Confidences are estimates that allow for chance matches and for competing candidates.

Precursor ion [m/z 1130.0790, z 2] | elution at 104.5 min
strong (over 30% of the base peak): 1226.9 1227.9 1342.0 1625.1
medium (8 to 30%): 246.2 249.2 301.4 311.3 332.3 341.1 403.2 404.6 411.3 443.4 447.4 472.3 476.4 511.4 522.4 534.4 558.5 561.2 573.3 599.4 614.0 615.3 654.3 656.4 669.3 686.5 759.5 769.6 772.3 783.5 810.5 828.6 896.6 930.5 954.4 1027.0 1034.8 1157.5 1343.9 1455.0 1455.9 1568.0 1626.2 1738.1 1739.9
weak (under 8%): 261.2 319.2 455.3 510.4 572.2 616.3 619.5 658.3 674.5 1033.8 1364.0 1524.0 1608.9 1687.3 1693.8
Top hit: TAVSYLGLLDPQAEDITPEAR
Probability correct: 99%
Chemical formula: C99H159N25O35
Monoisotopic mass: 2258.1430 Da
Error: +0.2 ppm
Matched intensity: 48%
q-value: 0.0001
Neutral mass: 2258.143 Da
Order not shown by the fragments: T1-Y5, P11-A13, E14-D15, P18-E19, A20-R21
Ion assignments: 246.2 (y2), 455.3 (y4-NH3), 472.3 (y4), 522.4 (b5), 573.3 (y5), 614.0 (y11²⁺), 674.5 (b7-H2O), 686.5 (y6), 783.5 (y7-H2O), 930.5 (y8), 1033.8 (b10), 1226.9 (y11), 1227.9 (y11 M+1), 1342.0 (y12), 1455.0 (y13), 1455.9 (y13 M+1), 1568.0 (y14), 1625.1 (y15), 1626.2 (y15 M+1), 1687.3 (b16), 1738.1 (y16)

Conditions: Digested with trypsin. Dissociation method: HCD. Low-resolution MS/MS; allow 0.5 m/z on fragment masses.